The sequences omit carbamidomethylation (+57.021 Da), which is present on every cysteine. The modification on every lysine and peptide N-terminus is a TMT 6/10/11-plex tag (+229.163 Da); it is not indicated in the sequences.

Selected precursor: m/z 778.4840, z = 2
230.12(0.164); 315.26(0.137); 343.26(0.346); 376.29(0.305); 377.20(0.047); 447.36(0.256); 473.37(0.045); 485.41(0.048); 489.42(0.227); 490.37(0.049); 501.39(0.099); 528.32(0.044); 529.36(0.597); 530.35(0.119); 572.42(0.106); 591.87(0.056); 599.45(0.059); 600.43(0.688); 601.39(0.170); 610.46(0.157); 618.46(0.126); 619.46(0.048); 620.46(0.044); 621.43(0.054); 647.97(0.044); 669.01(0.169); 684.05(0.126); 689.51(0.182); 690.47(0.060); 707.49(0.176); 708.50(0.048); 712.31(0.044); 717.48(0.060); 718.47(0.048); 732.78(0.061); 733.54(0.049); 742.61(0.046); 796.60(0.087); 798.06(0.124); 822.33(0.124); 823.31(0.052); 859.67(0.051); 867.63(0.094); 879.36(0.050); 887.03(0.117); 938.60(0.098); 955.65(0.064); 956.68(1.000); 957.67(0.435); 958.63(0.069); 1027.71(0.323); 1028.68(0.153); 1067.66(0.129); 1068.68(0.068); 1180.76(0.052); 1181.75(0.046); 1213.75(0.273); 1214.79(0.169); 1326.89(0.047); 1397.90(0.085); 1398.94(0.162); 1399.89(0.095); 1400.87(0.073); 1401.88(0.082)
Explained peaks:
| m/z | ion |
|---|---|
| 376.29 | y1 +K |
| 489.42 | y2 +L |
| 618.46 | y3 +E |
| 689.51 | y4 +A |
| 859.67 | y6 +VA |
| 956.68 | y7 +P |
| 1027.71 | y8 +A |
| 1213.75 | y9 +W |
| 343.26 | b1 +L |
| 529.36 | b2 +W |
| 600.43 | b3 +A |
| 796.60 | b5 +PV |
| 867.63 | b6 +A |
| 938.60 | b7 +A |
| 1067.66 | b8 +E |
| 1180.76 | b9 +L |
| 742.61 | y5-H2O |
| 315.26 | a1 |
| 501.39 | a2 |
| 572.42 | a3 |
| 377.20 | y1+i |
| 490.37 | y2+i |
| 530.35 | b2+i |
| 619.46 | y3+i |
| 690.47 | y4+i |
| 957.67 | y7+i |
| 1028.68 | y8+i |
| 1068.68 | b8+i |
| 1181.75 | b9+i |
| 1214.79 | y9+i |
Leading candidate: LWAPVAAELK (confident, 99%)
Modified residues: only the fixed ones
Chemical formula: C69[13C]8H124N14[15N]2O17
Theoretical neutral mass: 1554.9539 Da
Error: -0.3 ppm
Intensity explained: 67%
Cleavages seen: 9 of 9
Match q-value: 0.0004

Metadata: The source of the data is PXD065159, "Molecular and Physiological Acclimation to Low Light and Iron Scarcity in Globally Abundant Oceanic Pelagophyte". Source organism: Pelagomonas calceolata. Sample details: strain: CCMP1756; material: cells; medium: Aquil synthetic seawater; mixed conditions: iron replete, deplete and resupply at high and low light, day and night, plus pooled reference; fraction: 9. Peptides were generated by digestion with trypsin. The measurements used LTQ Orbitrap Velos as the mass spectrometer and CID for fragmentation. Fragments were measured at unit resolution, so match them within 0.5 m/z.